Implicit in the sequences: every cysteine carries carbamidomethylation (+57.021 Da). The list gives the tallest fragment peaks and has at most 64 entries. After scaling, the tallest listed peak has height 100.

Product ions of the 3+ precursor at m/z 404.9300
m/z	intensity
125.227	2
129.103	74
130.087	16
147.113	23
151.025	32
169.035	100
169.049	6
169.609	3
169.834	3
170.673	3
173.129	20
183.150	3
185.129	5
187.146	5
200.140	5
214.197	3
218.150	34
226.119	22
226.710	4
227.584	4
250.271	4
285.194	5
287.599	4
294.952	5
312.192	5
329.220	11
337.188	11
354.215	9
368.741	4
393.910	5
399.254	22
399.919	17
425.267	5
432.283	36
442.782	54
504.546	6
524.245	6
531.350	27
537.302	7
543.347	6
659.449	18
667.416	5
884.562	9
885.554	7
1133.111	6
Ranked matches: {"KTVPQKVTIAK": "almost certain, 99%"}
Calculated monoisotopic mass: 1211.7602 Da; Cleavages seen: 6 of 10; Protein match: Density-regulated protein (DENR, O43583); Order not shown by the fragments: K1-V3, P4-Q5, T8-I9
Ion assignments: y1-H2O at 129.10 | y1-NH3 at 130.09 | y1 at 147.11 | y2-H2O at 200.14 | y2 at 218.15 | b3-NH3 at 312.19 | b3 at 329.22 | int(PQK) at 354.22 | precursor-NH3 3+ at 399.25 | y4 at 432.28 | y8 2+ at 442.78 | y5 at 531.35 | b5-NH3 at 537.30 | y6 at 659.45 | int(PQKVTI) at 667.42 | y8 at 884.56

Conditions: The sample under study is from Homo sapiens. The digesting enzyme was trypsin. Fragmentation method: HCD.